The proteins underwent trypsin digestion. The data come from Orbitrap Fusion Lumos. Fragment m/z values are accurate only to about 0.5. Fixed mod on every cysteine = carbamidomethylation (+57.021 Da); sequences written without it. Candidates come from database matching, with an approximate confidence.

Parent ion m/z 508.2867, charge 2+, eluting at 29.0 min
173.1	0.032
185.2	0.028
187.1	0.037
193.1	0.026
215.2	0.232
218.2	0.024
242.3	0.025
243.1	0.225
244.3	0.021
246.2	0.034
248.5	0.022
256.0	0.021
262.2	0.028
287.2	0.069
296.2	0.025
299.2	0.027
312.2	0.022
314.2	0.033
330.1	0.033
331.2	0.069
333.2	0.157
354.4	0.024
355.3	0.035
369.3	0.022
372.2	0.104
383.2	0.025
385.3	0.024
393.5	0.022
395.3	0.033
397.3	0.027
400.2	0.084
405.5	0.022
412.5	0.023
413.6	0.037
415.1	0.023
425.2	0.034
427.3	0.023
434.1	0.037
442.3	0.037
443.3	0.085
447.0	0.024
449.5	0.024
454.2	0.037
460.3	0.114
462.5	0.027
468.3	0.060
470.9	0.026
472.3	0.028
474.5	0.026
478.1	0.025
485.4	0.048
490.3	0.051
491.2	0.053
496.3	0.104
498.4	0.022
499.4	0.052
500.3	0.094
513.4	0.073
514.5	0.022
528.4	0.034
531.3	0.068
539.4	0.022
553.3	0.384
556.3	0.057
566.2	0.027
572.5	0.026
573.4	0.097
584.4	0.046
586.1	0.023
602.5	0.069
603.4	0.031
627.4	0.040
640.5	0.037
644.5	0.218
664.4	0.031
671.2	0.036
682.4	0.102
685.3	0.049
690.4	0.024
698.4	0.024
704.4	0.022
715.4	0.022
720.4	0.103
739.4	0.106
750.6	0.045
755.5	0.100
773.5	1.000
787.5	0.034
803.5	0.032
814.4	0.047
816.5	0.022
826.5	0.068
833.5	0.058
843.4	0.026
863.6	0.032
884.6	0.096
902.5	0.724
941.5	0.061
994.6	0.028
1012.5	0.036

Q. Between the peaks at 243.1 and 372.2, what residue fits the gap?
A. The distance between the peaks is 129.1, which fits the residue mass of glutamate (E), 129.0.

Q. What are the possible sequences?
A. IEEAIELAK (99%)

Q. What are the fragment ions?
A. 215.2 [a2+] | 218.2 [y2+] | 243.1 [b2+] | 331.2 [y3+] | 372.2 [b3+] | 425.2 [b4-H2O+] | 442.3 [y4-H2O+] | 443.3 [b4+] | 460.3 [y4+] | 573.4 [y5+] | 627.4 [y6-NH3+] | 644.5 [y6+] | 685.3 [b6+] | 755.5 [y7-H2O+] | 773.5 [y7+] | 884.6 [y8-H2O+] | 902.5 [y8+]

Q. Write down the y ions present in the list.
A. y2, y3, y4, y5, y6, y7 and y8.

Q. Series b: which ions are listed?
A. b2, b3, b4 and b6.